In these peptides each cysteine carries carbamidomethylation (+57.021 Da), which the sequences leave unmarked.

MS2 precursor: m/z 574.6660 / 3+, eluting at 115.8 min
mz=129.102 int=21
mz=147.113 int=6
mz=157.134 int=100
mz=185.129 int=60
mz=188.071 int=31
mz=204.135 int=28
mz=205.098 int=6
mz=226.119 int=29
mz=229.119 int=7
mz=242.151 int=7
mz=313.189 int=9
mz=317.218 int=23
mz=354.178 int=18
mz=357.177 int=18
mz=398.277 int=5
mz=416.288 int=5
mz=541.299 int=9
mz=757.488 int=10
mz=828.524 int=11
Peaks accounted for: 147.11 y1 +K, 204.14 y2 +G, 317.22 y3 +L, 416.29 y4 +V, 757.49 y7 +LEV, 828.52 y8 +A, 185.13 b2 +AL, 313.19 b4 +AG, 541.30 b6 +LD, 129.10 y1-H2O, 398.28 y4-H2O, 157.13 a2, 226.12 PQ internal, 229.12 LD internal, 242.15 LAG internal, 354.18 PQQ internal, 357.18 AGLD internal
Leading candidate: ALAGLDPQQALEVVLGK
Probability: 99%
Modified residues: none; Molecular formula: C77H132N20O24; Monoisotopic mass: 1720.9723 Da; Mass error: +2.2 ppm; Measured neutral mass: 1720.976 Da

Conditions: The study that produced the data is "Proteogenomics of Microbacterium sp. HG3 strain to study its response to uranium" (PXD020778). Sampled organism(s): Microbacterium sp. Sample conditions: strain: HG3. The protease used was trypsin. MS instrument: Q Exactive HF.